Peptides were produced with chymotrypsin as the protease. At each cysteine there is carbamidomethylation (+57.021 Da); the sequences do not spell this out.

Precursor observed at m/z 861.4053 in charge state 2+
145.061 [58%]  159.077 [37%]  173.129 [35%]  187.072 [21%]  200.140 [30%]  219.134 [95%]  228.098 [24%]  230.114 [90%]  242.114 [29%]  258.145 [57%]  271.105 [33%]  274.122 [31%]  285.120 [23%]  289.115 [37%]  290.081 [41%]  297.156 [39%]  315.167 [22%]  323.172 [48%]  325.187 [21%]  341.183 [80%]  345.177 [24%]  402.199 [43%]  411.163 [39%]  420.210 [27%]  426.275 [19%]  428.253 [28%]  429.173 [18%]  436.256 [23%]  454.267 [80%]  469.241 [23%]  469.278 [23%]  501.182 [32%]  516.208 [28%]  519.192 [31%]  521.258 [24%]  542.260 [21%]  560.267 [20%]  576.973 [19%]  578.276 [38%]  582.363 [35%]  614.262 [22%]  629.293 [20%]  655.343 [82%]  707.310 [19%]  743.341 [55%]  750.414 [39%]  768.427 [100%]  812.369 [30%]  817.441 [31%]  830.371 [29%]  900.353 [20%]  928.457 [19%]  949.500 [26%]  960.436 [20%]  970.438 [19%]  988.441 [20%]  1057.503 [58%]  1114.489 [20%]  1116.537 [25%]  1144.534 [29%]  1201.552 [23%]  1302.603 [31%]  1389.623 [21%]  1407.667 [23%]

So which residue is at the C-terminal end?
Residue: leucine or isoleucine (L/I).

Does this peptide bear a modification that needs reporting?
No, none.

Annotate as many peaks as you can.
- 768.427: b8
- 219.134: y2
- 655.343: b7
- 341.183: internal PGSV
- 454.267: internal PGSVI
- 145.061: internal GS
- 1057.503: b10
- 258.145: y3-H2O
- 743.341: b16-H2O++
- 402.199: y5-H2O
- 290.081: internal CE
- 750.414: b8-H2O
- 297.156: b3-H2O
- 578.276: y7
- 289.115: internal GSGS
- 159.077: a2
- 1302.603: b13
- 274.122: internal IC
- 200.140: internal AK
- 1144.534: b11
- 242.114: internal PGS
- 420.210: y5
- 1116.537: a11
- 345.177: y4-H2O
- 521.258: y6
- 469.241: b5
- 1201.552: b12
- 315.167: b3
- 1389.623: y15-H2O
- 187.072: b2
- 560.267: y7-H2O
- 928.457: b9

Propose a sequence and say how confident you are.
{"DAKPGSVICESGTGSGSL": "high"}

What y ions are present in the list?
y2, y5, y6 and y7.

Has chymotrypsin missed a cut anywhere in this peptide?
Zero.